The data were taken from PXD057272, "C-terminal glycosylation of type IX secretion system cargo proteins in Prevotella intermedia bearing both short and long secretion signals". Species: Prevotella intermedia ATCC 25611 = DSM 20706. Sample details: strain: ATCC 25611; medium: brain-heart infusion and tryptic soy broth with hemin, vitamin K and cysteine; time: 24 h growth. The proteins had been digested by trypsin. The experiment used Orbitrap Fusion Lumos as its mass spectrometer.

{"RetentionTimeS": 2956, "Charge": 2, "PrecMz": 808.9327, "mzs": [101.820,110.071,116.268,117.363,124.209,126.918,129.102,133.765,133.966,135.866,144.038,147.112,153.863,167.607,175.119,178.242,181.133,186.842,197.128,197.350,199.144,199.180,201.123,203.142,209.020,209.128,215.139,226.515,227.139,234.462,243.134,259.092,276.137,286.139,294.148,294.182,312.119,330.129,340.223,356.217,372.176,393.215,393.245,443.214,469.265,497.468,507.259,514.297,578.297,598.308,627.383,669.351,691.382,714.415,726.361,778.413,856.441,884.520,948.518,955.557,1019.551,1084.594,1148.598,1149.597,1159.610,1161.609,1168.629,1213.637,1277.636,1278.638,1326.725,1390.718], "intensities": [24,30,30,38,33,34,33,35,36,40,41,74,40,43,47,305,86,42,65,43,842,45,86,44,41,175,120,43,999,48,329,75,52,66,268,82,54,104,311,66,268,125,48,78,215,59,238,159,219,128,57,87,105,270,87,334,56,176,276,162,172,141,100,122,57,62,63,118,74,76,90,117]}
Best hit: [+42.0106]-AILEEAGISLANVM[+15.9949]K (0.90)
Modifications: acetylation on the N-terminus and oxidation on M14 | Theoretical neutral mass: 1615.8491 Da | Share of listed intensity explained: 81%
Ions assigned:
y(1) +K 147.112
y(2) +M[+15.9949] 294.148
y(3) +V 393.215
y(4) +N 507.259
y(5) +A 578.297
y(6) +L 691.382
y(7) +S 778.413
y(9) +GI 948.518
y(10) +A 1019.551
y(11) +E 1148.598
y(12) +E 1277.636
y(13) +L 1390.718
b(2) +[+42.0106]-AI 227.139
b(3) +L 340.223
b(4) +E 469.265
b(5) +E 598.308
b(6) +A 669.351
b(7) +G 726.361
y(1)-H2O 129.102
y(2)-H2O 276.137
y(5)-CH4SO 514.297
y(6)-CH4SO 627.383
y(7)-CH4SO 714.415
y(9)-CH4SO 884.520
y(10)-CH4SO 955.557
y(11)-CH4SO 1084.594
y(12)-CH4SO 1213.637
y(13)-CH4SO 1326.725
b(2)-H2O 209.128
a(2) 199.144
int IS 201.123
int LE-CO 215.139
int LE 243.134
int EE 259.092
int EEA-H2O 312.119
int EEA 330.129
int ILE 356.217
int LEE 372.176
int LEEA 443.214
y(11) 13C 1149.597
y(12) 13C 1278.638